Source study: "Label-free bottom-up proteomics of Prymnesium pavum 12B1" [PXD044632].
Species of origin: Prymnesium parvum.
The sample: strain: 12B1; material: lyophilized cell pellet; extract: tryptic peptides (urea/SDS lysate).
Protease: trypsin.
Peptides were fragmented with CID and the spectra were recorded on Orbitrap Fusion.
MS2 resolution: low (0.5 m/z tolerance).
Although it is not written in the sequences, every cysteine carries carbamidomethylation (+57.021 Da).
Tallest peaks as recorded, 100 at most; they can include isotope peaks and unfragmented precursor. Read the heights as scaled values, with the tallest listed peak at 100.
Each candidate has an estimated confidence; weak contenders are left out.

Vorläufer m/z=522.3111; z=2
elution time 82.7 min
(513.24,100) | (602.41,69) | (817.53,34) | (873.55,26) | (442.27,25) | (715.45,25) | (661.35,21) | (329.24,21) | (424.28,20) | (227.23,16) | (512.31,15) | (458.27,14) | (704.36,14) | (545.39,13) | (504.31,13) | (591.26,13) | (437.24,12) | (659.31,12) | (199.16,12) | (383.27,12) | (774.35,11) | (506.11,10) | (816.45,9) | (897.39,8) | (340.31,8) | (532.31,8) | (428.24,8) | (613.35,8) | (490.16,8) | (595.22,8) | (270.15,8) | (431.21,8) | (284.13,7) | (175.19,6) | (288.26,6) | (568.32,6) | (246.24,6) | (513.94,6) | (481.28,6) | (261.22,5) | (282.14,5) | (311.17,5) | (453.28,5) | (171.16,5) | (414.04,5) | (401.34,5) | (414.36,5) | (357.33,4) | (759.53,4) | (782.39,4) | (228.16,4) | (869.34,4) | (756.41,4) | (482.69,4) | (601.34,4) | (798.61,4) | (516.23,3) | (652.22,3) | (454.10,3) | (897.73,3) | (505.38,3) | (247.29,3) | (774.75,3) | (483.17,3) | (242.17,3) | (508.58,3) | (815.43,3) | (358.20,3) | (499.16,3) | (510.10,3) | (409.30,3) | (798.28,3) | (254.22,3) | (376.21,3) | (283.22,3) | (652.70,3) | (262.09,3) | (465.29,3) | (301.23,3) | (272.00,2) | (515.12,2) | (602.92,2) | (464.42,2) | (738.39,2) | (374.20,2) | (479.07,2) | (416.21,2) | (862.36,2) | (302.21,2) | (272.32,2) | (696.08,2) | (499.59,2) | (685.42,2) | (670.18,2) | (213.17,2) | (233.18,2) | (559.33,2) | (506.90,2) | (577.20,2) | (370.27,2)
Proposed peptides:
  GIGTLGSGLLR, probability 0.99
Modifications: none
Elemental formula: C45H82N14O14
Bond coverage: 9 of 10
From protein: Vacuolar protein 8 (AB1Y20_010653, A0AB34IRE1)
Residues: 252-262
Observed mass: 1042.608 Da
Labelled peaks: 171.16 [b2], 175.19 [y1], 288.26 [y2], 301.23 [a4], 311.17 [b4-H2O], 329.24 [b4], 383.27 [y3-H2O], 401.34 [y3], 424.28 [b5-H2O], 437.24 [y9^2], 442.27 [b5], 458.27 [y4], 481.28 [b6-H2O], 513.24 [precursor-H2O^2], 545.39 [y5], 568.32 [b7-H2O], 602.41 [y6], 715.45 [y7], 738.39 [b9-H2O], 756.41 [b9], 816.45 [y8], 873.55 [y9]